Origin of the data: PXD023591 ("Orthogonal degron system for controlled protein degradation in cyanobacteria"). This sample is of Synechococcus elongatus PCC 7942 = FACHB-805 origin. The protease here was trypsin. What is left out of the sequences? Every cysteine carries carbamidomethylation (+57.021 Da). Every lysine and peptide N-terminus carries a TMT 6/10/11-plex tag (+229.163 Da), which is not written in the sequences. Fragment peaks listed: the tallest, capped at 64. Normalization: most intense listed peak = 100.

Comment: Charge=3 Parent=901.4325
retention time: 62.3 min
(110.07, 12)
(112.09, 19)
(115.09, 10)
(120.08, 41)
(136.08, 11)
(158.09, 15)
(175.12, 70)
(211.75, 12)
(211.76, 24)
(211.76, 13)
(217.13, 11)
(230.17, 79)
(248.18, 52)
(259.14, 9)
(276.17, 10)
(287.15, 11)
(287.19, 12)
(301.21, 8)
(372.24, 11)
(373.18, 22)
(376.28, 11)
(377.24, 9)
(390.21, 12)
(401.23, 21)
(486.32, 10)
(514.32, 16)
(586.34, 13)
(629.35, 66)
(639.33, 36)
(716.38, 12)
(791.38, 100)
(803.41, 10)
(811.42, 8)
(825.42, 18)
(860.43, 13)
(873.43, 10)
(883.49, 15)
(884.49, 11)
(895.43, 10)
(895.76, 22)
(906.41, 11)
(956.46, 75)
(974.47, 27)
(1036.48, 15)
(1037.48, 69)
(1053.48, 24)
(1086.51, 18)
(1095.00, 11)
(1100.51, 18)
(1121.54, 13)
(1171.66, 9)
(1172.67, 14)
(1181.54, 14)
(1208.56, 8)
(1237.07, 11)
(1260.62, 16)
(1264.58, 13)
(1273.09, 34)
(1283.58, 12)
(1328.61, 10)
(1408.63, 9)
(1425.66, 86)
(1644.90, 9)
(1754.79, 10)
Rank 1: GNLDSSGNFRPFQFDCQLNTR
Match confidence: 99%
Mods: only the fixed ones
Elemental formula: C113[13C]4H177N34[15N]O37S
Monoisotopic mass: 2701.2870 Da
Precursor error: -4.2 ppm
Cleavages seen: 20 of 20
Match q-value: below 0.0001
From protein: Uncharacterized protein (Synpcc7942_0422, Q31R65)
Taxon: Synechococcus elongatus
Measured neutral mass: 2701.276 Da
Interpreted peaks: 175.12 [y1] | 276.17 [y2] | 390.21 [y3] | 791.38 [y6] | 906.41 [y7] | 1053.48 [y8] | 1181.54 [y9] | 1328.61 [y10] | 1425.66 [y11] | 1037.48 [y17(2+)] | 1095.00 [y18(2+)] | 1208.56 [y20(2+)] | 287.19 [b1] | 401.23 [b2] | 514.32 [b3] | 629.35 [b4] | 716.38 [b5] | 803.41 [b6] | 860.43 [b7] | 974.47 [b8] | 1121.54 [b9] | 639.33 [b10(2+)] | 825.42 [b13(2+)] | 956.46 [b15(2+)] | 1036.48 [b16(2+)] | 1100.51 [b17(2+)] | 158.09 [y1-NH3] | 259.14 [y2-NH3] | 373.18 [y3-NH3] | 1408.63 [y11-NH3] | 1260.62 [b10-NH3] | 486.32 [a3] | 895.43 [precursor-H2O(3+)] | 895.76 [precursor-NH3(3+)] | 112.09 [immonium R-NH3] | 120.08 [immonium F] | 230.17 [intact tag]